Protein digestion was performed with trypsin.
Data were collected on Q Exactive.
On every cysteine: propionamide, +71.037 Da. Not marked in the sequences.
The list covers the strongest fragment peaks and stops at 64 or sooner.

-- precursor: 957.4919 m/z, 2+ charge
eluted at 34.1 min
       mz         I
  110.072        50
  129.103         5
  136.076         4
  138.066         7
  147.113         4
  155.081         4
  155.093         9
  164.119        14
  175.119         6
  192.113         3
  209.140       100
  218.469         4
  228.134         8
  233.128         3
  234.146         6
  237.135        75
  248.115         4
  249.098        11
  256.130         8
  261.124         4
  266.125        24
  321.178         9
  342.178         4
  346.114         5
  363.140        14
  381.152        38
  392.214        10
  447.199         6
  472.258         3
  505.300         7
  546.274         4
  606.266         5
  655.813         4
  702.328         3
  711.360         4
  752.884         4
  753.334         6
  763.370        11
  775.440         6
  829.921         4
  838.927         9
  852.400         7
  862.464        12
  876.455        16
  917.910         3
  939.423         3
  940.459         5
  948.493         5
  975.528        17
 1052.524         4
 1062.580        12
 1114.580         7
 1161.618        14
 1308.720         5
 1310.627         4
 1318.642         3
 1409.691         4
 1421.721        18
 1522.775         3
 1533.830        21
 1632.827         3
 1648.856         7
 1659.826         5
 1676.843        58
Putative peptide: HQDPGAFVSISGGGVLASSK (99%)
Chemical formula: C83H132N24O28
Matched intensity: 41%
Cleavages seen: 14 of 19
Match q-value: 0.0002
Precursor neutral mass: 1912.969 Da
Matched peaks: 110.072 -> immonium H | 129.103 -> y1-H2O | 147.113 -> y1 | 155.081 -> int(PG) | 234.146 -> y2 | 248.115 -> b2-H2O | 249.098 -> b2-NH3 | 266.125 -> b2 | 321.178 -> y3 | 363.140 -> b3-H2O | 381.152 -> b3 | 392.214 -> y4 | 472.258 -> int(PGAFV) | 505.300 -> y5 | 606.266 -> b6 | 655.813 -> b14(2+) | 752.884 -> b16-H2O(2+) | 753.334 -> b7 | 775.440 -> y9 | 852.400 -> b8 | 862.464 -> y10 | 939.423 -> b9 | 948.493 -> parent-H2O(2+) | 1052.524 -> b10 | 1062.580 -> y12 | 1308.720 -> y14 | 1310.627 -> b14 | 1409.691 -> b15 | 1522.775 -> b16 | 1533.830 -> y17 | 1648.856 -> y18